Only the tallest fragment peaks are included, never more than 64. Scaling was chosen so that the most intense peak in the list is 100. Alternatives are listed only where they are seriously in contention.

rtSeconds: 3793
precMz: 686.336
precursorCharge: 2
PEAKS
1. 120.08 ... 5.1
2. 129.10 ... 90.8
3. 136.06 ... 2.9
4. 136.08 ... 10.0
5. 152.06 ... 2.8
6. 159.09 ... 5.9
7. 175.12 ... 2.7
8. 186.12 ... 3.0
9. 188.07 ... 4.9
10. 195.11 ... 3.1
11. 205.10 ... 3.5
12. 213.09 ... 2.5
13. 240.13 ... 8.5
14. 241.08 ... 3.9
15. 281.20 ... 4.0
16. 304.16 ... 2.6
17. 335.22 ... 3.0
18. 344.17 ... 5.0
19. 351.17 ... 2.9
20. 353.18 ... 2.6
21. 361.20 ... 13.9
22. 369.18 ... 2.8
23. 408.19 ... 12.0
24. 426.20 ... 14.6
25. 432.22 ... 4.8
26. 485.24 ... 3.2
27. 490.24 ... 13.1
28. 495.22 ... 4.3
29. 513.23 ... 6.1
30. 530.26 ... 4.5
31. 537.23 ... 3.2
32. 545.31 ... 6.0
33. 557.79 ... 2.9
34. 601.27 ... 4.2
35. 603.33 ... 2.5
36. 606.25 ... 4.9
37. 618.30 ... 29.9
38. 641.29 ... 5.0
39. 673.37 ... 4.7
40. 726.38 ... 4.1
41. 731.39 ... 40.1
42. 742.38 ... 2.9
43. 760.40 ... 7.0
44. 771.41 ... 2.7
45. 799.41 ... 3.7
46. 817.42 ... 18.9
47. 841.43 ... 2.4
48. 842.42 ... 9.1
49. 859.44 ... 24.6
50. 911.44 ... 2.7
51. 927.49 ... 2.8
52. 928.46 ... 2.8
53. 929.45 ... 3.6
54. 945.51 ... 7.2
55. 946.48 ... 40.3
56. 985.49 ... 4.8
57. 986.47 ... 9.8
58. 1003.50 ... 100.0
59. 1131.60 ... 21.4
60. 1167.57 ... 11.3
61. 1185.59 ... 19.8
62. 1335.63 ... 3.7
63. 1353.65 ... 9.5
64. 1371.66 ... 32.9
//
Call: [Gln->pyro-Glu]-QEKGSQLQERW
Conf.: 99%
Modifications: cyclisation to pyroglutamate on the N-terminus; Elemental formula: C59H90N18O20; Theoretical neutral mass: 1370.6579 Da; Intensity explained: 57%; Backbone bonds with an ion: 9 of 10
Fragment matches: 159.09: imm. W | 186.12: int(KG) | 205.10: y_1 | 213.09: a_2 | 241.08: b_2 | 344.17: y_2-NH3 | 351.17: b_3-H2O | 361.20: y_2 | 369.18: b_3 | 408.19: b_4-H2O | 426.20: b_4 | 485.24: a_5 | 490.24: y_3 | 495.22: b_5-H2O | 513.23: b_5 | 557.79: y_9-NH3²⁺ | 601.27: y_4-NH3 | 618.30: y_4 | 641.29: b_6 | 731.39: y_5 | 841.43: y_6-H2O | 842.42: y_6-NH3 | 859.44: y_6 | 928.46: y_7-H2O | 929.45: y_7-NH3 | 946.48: y_7 | 985.49: y_8-H2O | 986.47: y_8-NH3 | 1003.50: y_8 | 1131.60: y_9

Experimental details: Organism(s): Homo sapiens. Sample conditions: material: lung tumor tissue; clinical group: non-small cell lung carcinoma; extract: MHC class I immunoprecipitation (W6/32), eluted peptides. Undigested sample; no protease applied. Source instrument: orbitrap.